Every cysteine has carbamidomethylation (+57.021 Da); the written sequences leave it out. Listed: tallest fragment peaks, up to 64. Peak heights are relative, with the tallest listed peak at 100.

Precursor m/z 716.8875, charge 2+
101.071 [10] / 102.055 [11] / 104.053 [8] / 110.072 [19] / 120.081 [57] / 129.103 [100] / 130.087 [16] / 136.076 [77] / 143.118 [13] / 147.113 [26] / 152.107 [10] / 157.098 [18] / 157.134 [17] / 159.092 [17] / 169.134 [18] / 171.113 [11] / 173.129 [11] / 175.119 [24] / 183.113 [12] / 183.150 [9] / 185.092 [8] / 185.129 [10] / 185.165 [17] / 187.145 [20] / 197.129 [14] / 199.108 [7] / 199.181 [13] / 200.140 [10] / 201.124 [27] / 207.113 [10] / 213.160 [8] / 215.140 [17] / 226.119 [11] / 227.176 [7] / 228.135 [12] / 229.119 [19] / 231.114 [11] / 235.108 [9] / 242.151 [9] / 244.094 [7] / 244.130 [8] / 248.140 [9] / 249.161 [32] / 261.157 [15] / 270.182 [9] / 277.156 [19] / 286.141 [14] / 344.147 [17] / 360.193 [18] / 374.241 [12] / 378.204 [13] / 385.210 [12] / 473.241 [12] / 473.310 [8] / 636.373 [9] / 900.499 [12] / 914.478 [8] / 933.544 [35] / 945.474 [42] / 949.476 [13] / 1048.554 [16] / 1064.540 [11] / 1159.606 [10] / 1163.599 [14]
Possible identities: {"GVLDDPSLYVINK": "near certain"}
Chemical formula: C65H105N15O21
Calculated mass: 1431.7609 Da
Mass error: -0.3 ppm
Bonds covered: 9 of 12
Neutral mass: 1431.760 Da
Stretches of unproven order: G1-V2, P6-L8
Peak assignments: 129.103 [a2]; 130.087 [y1-NH3]; 136.076 [imm Y]; 147.113 [y1]; 157.098 [b2]; 244.130 [y2-NH3]; 261.157 [y2]; 270.182 [b3]; 344.147 [int(LDD)]; 374.241 [y3]; 385.210 [b4]; 473.310 [y4]; 636.373 [y5]; 933.544 [y8]; 1163.599 [y10]

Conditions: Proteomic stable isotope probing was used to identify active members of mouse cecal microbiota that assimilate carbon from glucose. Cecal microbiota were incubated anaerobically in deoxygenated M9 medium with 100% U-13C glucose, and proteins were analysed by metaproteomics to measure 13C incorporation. Sample details: organism: mouse cecal microbiota; treatment: 100% U-13C glucose labelling; medium: deoxygenated M9 medium with 0.3 g/L sodium thioglycolate; setting: anaerobic incubation. The digestion used trypsin. Tandem mass spectra were obtained on Orbitrap Fusion Lumos by means of HCD fragmentation.